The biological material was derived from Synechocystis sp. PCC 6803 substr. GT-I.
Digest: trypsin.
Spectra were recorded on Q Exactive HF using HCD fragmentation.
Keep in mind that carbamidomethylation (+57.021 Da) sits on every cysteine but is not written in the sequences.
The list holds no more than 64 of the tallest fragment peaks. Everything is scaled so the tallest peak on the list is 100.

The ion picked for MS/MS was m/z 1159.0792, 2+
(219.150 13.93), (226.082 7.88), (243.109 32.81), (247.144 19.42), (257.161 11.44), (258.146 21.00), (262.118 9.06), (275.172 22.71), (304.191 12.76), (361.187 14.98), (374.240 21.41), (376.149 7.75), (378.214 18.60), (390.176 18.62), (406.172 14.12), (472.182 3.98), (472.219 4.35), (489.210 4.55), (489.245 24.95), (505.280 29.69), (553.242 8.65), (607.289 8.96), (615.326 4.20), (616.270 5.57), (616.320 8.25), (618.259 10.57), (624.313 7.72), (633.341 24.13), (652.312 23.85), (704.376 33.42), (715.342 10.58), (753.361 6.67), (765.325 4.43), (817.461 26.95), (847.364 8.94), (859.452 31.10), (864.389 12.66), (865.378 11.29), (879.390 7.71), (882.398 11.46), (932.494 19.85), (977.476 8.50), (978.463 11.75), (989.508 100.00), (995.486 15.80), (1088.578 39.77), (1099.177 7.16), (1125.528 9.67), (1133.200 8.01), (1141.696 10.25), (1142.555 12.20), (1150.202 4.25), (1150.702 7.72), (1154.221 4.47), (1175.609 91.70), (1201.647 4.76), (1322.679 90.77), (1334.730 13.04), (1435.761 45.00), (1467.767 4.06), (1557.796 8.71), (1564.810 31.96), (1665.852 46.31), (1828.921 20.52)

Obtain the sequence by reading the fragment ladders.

Precursor neutral mass is 2316.144 Da (m/z 1159.0792, charge state 2+).

y ladder, read from the C-terminal end, beginning with water plus a proton (19.018):
y2 275.172: +256.154 = a gap consistent with K + Q
y3 374.240: +99.068 = V
y4 505.280: +131.040 = M
y5 633.341: +128.061 = Q
y6 704.376: +71.035 = A
y7 817.461: +113.085 = L/I
y8 932.494: +115.033 = D
y9 989.508: +57.014 = G
y10 1088.578: +99.070 = V
y11 1175.609: +87.031 = S
y12 1322.679: +147.070 = F
y13 1435.761: +113.082 = L/I
y14 1564.810: +129.049 = E
y15 1665.852: +101.042 = T
y16 1828.921: +163.069 = Y
The gap from the last y ion to the whole peptide (MH+) is 488.23, which corresponds to a gap, not read here

From a start of one proton (1.007), the b ions read from the N-terminal end:
b2 247.144: +246.137 = a gap consistent with F + V
b3 361.187: +114.043 = N
b4 489.245: +128.058 = Q
b5 652.312: +163.067 = Y
b6 753.361: +101.049 = T
b7 882.398: +129.037 = E
b8 995.486: +113.088 = L/I
b9 1142.555: +147.069 = F

Reading, N- to C-terminus: {246.137}NQYTELFSVGDLAQMV{256.154} (unresolved stretches are given as masses). Read L as L or I.

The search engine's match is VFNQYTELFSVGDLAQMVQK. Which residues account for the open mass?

246.137 = VF (calculated 246.137)
256.154 = QK (calculated 256.154)
Calculated mass 2316.146 Da; observed 2316.144 Da.

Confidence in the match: 0.99
Peak identities: 219.15: a2, 243.11: internal-NQ, 247.14: b2, 257.16: y2-H2O, 258.15: y2-NH3, 262.12: internal-FN, 275.17: y2, 361.19: b3, 374.24: y3, 390.18: internal-FNQ, 406.17: internal-NQY, 472.22: b4-NH3, 489.25: b4, 505.28: y4, 553.24: internal-FNQY, 624.31: a5, 633.34: y5, 652.31: b5, 704.38: y6, 753.36: b6, 817.46: y7, 864.39: b7-H2O, 865.38: b7-NH3, 882.40: b7, 932.49: y8, 977.48: b8-H2O, 978.46: b8-NH3, 989.51: y9, 995.49: b8, 1088.58: y10, 1125.53: b9-NH3, 1142.56: b9, 1175.61: y11, 1322.68: y12, 1435.76: y13, 1564.81: y14, 1665.85: y15, 1828.92: y16